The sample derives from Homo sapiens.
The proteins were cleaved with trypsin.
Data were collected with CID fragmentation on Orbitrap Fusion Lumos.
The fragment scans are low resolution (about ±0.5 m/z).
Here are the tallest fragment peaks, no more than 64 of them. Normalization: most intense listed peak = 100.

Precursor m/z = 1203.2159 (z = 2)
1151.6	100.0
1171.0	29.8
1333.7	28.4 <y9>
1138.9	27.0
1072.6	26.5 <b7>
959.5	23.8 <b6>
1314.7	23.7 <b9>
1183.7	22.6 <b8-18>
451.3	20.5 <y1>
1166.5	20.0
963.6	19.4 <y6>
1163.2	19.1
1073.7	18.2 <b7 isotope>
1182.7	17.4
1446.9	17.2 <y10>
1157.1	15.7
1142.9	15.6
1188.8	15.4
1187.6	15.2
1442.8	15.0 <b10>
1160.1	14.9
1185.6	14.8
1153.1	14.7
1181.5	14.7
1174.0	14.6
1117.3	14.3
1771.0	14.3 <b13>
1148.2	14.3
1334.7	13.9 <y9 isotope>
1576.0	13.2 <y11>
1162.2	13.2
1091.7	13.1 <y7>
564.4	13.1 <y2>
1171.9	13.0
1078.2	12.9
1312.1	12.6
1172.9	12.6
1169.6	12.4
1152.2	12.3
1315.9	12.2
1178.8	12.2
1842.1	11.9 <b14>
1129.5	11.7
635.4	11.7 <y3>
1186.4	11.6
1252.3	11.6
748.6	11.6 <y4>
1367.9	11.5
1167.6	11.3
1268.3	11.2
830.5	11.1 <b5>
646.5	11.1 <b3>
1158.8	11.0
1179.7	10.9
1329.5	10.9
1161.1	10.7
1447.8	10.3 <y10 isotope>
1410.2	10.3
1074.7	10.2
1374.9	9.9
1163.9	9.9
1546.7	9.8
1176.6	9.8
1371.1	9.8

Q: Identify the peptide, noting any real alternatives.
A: (+304.21)-NVQALEIELQSQLALK(+304.21)
Assignment confidence: near certain
Competing matches: n/a

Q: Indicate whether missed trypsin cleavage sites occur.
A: No, none.

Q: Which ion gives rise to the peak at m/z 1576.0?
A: mz=1576.0; ion=y11; description=the last 11 residues (EIELQSQLALK), charge 1+

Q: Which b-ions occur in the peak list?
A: b3, b5, b6, b7, b9, b10, b13 and b14.

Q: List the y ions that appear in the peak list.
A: y1, y2, y3, y4, y6, y7, y9, y10 and y11.